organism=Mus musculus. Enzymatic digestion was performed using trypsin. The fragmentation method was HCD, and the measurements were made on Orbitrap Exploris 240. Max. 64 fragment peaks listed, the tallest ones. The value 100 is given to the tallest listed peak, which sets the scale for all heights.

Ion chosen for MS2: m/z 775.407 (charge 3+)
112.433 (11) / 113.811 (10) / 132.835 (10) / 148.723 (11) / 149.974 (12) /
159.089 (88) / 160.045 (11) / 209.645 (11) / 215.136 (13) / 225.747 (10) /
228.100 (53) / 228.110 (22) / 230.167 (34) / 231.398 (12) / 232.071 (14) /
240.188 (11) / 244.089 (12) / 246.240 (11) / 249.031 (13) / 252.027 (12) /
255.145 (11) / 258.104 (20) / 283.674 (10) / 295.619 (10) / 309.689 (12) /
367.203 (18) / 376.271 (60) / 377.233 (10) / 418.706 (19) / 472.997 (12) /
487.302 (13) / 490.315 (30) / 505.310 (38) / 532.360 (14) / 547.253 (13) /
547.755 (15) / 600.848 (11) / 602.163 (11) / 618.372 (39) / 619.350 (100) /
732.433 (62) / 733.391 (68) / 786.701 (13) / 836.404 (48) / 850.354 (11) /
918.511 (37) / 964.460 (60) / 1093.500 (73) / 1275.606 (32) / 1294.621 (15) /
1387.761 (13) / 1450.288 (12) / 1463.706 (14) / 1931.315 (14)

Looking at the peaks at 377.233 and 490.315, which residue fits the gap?
Gap of 113.082 observed, consistent with residue mass 113.084 for leucine or isoleucine (L/I).

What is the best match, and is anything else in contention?
[TMT6plex]-FLQDCQELSLWINEK[TMT6plex] - 99%

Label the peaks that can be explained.
* 376.271 = y1
* 505.310 = y2
* 619.350 = y3
* 732.433 = y4
* 918.511 = y5
* 377.233 = b1
* 490.315 = b2
* 618.372 = b3
* 733.391 = b4
* 836.404 = b5
* 964.460 = b6
* 1093.500 = b7
* 487.302 = y2-H2O
* 1275.606 = b9-H2O
* 232.071 = internal CQ
* 244.089 = internal QD
* 258.104 = internal QE
* 159.089 = immonium W
* 230.167 = cleaved tag

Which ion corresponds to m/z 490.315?
For m/z 490.315, the assignment is b2: the first 2 residues (FL), charge 1+.